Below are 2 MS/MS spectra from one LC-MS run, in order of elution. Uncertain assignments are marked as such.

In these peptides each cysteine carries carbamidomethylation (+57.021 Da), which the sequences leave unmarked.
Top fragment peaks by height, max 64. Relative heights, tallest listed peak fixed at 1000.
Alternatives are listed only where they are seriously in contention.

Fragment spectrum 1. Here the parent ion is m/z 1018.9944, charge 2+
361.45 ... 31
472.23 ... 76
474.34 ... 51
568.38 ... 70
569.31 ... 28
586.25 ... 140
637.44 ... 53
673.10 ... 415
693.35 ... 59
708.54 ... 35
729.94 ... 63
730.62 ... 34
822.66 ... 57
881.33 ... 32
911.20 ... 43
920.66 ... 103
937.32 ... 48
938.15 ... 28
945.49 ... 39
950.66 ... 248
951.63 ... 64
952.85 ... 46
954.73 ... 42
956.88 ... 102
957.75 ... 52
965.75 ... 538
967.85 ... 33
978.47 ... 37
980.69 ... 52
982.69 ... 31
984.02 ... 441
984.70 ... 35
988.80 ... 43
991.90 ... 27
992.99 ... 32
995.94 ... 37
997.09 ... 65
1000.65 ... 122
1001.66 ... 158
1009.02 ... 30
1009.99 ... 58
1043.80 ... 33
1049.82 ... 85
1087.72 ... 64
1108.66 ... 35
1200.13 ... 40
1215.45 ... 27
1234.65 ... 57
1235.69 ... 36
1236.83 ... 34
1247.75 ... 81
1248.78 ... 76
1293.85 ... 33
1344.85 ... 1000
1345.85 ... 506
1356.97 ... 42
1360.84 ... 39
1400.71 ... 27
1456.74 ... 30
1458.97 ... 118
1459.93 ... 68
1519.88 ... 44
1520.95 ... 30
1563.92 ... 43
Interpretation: unidentified

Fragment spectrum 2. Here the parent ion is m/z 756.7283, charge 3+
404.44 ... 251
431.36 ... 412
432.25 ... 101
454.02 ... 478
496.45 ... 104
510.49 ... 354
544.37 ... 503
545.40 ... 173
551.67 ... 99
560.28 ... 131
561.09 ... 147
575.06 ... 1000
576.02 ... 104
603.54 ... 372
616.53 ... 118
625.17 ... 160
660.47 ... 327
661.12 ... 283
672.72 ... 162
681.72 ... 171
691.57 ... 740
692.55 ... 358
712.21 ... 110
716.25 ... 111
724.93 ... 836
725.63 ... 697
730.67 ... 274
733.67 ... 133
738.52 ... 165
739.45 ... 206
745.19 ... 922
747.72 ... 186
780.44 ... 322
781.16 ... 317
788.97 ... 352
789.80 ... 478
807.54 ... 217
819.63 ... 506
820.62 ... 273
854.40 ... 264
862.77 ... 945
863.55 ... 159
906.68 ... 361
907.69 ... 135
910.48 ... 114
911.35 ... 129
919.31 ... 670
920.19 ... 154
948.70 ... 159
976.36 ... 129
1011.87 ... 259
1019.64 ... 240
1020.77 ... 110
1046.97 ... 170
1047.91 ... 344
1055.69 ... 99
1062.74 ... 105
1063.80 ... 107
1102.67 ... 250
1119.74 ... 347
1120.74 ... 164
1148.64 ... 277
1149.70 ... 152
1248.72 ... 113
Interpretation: AAYLQSLN(+0.98)SADLLKALCYPR
Assignment confidence: long shot
Runners-up: AAYLQ(+0.98)SLNSADLLKALCYPR [long shot]
The fragments leave the site open.
Matched peaks, assuming the first:
  575.06 y15+++
  625.17 y10++ or b12++
  660.47 y11++
  681.72 b13++
  745.19 b14++
  781.16 b15++
  1047.91 b19++
  1063.80 y18++
  1248.72 y10 or b12

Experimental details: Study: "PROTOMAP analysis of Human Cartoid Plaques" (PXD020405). The sample material stems from Homo sapiens. The sample: material: carotid atherosclerotic plaque tissue; clinical group: carotid atherosclerosis; method: SDS-PAGE in-gel tryptic digest, label-free LC-MS/MS; fraction: gel band 3. The proteins had been digested by trypsin. The fragmentation method was CID. Expect fragment mass errors of up to 0.5 m/z.